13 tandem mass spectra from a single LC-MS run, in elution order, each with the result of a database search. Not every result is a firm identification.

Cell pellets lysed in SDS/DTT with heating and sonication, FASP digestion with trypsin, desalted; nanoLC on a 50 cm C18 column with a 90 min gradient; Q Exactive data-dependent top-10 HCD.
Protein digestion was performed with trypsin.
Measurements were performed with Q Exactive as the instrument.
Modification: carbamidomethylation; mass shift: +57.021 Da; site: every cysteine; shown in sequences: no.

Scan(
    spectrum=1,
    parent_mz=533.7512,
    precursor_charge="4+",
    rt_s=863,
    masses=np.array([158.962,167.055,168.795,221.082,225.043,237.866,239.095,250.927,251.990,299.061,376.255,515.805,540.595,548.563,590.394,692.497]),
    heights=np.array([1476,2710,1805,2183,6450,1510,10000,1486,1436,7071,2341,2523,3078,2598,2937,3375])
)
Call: not identified
Measured neutral mass: 2130.976 Da

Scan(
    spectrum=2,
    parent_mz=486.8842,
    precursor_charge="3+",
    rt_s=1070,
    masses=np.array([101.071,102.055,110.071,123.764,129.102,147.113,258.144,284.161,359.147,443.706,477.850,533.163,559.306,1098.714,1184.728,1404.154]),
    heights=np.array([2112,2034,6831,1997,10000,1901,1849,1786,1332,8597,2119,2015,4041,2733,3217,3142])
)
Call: no confident match
Measured neutral mass: 1457.631 Da

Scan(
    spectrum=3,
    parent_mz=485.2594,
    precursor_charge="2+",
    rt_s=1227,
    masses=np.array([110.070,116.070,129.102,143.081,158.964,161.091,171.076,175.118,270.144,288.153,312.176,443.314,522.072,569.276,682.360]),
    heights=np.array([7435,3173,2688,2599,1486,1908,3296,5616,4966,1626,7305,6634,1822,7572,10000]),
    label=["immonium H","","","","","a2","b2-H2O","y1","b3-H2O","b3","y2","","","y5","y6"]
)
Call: STVLAGEHR
Confidence: good
Also possible: none found
Matched intensity: 73%; Measured neutral mass: 968.504 Da

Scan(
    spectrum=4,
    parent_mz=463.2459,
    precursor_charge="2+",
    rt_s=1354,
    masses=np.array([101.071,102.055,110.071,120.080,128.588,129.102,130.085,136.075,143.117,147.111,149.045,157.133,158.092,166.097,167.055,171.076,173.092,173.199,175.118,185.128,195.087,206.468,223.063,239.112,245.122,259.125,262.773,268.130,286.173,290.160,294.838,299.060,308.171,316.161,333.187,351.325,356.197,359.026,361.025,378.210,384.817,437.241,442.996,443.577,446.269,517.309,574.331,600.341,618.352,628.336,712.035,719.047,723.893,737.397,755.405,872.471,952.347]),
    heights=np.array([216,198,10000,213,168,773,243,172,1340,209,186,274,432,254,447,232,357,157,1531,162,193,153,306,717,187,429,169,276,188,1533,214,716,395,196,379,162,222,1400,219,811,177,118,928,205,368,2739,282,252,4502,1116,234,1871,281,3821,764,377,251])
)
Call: no peptide assigned
Measured neutral mass: 924.477 Da
A peptide near this m/z would explain some peaks: GIHTAIASR (2+), giving y1 (175.118), b3 (308.171), y3 (333.187), y4 (446.269), y5 (517.309), y6 (618.352)

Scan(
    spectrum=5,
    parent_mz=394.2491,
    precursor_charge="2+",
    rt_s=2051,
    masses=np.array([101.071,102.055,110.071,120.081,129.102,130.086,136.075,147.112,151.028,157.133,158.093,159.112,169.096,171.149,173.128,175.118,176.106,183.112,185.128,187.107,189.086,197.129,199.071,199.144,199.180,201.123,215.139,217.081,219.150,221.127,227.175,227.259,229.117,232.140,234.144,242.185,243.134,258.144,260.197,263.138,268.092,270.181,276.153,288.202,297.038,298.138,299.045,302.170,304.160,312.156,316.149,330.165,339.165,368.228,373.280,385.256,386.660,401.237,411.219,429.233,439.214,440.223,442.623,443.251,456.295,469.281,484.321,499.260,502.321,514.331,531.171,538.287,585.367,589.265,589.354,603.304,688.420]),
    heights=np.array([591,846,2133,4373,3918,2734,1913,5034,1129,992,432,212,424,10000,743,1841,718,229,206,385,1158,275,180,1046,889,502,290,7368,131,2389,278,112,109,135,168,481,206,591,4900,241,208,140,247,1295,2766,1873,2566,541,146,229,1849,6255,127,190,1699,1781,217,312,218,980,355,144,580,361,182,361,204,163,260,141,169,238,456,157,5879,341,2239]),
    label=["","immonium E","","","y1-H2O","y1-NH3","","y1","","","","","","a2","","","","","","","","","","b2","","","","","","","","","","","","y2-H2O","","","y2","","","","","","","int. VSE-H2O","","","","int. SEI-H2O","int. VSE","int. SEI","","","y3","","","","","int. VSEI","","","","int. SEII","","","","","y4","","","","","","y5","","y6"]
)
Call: VVSEIIK
Confidence: firm
Also possible: none found
Matched intensity: 53%; Measured neutral mass: 786.484 Da

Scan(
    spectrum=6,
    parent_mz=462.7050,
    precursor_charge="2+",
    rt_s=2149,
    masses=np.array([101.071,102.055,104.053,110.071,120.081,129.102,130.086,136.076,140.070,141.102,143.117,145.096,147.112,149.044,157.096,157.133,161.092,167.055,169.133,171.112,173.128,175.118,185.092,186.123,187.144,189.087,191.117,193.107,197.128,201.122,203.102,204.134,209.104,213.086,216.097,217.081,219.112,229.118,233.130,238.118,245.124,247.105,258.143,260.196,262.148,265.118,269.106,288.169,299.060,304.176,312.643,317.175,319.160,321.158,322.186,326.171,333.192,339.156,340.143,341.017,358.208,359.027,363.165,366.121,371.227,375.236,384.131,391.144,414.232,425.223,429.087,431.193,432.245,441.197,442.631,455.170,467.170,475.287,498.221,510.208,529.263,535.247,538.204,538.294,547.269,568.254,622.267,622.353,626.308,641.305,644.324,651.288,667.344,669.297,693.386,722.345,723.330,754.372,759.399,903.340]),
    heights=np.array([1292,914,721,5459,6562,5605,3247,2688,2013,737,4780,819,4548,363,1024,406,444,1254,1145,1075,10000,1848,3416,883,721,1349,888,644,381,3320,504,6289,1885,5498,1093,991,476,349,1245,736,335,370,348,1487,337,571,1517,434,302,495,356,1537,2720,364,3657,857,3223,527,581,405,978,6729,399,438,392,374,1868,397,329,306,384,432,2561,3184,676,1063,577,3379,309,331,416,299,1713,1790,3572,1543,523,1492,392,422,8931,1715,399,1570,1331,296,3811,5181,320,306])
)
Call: unidentified
Measured neutral mass: 923.395 Da

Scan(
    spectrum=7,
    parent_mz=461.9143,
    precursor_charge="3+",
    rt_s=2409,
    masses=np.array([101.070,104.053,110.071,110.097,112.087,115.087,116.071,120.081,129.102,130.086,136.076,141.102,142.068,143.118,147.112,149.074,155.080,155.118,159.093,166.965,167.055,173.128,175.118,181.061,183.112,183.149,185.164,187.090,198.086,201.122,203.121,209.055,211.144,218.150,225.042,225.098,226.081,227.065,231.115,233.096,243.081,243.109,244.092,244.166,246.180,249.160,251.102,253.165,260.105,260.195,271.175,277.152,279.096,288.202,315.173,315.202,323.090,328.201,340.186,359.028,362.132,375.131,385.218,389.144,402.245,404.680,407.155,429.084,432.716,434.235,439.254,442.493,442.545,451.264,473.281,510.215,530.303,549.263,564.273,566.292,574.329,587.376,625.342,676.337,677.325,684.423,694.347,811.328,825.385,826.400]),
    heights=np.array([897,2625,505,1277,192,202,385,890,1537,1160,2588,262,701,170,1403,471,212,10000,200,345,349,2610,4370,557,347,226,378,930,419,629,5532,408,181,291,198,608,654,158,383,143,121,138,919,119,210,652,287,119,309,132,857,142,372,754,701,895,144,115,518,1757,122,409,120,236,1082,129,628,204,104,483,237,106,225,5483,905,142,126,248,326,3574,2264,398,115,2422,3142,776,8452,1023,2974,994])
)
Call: no reliable match
Measured neutral mass: 1382.721 Da

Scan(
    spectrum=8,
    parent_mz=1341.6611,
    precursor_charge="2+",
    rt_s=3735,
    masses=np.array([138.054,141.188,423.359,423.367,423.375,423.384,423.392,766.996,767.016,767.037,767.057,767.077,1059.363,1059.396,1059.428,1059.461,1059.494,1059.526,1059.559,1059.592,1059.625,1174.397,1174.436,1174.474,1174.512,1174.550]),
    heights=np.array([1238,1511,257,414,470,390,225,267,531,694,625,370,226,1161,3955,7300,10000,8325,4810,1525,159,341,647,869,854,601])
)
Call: none found
Measured neutral mass: 2681.308 Da

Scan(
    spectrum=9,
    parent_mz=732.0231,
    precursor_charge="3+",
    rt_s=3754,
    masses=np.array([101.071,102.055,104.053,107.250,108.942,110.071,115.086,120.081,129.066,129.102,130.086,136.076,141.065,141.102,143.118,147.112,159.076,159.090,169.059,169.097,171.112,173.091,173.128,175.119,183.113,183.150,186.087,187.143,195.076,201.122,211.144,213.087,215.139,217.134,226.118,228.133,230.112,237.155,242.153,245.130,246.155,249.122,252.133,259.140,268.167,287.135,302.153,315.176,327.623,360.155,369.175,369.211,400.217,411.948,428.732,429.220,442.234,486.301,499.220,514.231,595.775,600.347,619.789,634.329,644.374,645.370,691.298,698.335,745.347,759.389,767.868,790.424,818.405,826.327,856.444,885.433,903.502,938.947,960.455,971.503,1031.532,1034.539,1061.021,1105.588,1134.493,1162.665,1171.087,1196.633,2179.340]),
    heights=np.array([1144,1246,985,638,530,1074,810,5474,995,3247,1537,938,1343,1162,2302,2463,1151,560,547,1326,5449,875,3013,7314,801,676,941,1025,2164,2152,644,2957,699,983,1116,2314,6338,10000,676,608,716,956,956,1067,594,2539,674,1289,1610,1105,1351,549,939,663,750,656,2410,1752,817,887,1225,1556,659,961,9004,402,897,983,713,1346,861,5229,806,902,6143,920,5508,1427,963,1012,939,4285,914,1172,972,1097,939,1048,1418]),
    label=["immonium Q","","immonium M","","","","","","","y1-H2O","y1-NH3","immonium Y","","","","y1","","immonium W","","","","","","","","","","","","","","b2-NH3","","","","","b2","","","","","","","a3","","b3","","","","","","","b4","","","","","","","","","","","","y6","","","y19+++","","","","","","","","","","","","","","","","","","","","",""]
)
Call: TQGLM[Oxidation]DGIASYPNWNLAAQK
Confidence: fair
Also possible: none found
Measured neutral mass: 2193.047 Da

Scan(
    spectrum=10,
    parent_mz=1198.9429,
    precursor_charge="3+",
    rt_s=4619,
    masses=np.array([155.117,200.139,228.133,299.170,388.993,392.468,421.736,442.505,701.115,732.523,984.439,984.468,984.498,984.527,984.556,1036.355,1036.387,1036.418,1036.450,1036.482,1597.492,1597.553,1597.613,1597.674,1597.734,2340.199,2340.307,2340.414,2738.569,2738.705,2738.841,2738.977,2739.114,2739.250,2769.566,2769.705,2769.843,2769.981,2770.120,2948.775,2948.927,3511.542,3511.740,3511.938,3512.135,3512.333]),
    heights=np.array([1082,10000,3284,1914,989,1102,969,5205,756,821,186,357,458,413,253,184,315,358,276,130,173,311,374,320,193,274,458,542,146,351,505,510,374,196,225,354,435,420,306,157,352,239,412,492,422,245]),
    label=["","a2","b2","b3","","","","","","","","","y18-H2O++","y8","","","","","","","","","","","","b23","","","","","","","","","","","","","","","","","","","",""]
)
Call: NIAQGEGDLTIELPASGKDETSILSAYFNQTIAK
Confidence: tentative
Also possible: none found
Measured neutral mass: 3593.807 Da

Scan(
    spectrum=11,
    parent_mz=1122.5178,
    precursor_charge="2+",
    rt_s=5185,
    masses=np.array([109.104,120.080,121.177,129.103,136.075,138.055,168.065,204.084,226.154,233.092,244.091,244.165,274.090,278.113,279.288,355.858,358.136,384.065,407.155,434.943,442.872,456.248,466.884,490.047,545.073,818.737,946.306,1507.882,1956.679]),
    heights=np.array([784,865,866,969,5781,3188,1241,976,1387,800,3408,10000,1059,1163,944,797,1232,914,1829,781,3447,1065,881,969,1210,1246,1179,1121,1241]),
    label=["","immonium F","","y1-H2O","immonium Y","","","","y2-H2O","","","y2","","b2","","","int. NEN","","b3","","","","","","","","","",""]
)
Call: YNENVQMVFQDVMSSLDPK
Confidence: tentative
Also possible: none found
Measured neutral mass: 2243.021 Da

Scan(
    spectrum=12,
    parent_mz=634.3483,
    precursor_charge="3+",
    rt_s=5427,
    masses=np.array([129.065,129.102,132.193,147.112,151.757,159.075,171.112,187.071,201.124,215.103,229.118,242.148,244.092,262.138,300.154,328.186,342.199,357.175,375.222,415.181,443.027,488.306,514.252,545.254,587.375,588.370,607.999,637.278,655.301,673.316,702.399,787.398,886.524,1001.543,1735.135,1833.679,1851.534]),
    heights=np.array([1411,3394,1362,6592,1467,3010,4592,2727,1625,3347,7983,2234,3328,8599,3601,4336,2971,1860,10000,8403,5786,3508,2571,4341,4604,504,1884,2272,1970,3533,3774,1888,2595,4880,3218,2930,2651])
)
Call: no reliable match
Measured neutral mass: 1900.023 Da
A peptide near this m/z would explain some peaks: IGASTDQILDALDVILDK (3+), giving y1 (147.112), b2 (171.112), b3 (242.148), y2 (262.138), y3 (375.222), y4 (488.306), b6 (545.254), y5 (587.375), b7 (673.316), y6 (702.399), y8 (886.524)

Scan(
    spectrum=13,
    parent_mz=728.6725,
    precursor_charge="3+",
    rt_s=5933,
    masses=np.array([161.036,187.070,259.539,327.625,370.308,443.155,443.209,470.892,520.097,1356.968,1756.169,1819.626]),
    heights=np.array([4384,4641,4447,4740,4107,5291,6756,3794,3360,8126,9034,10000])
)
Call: no confident match
Measured neutral mass: 2182.996 Da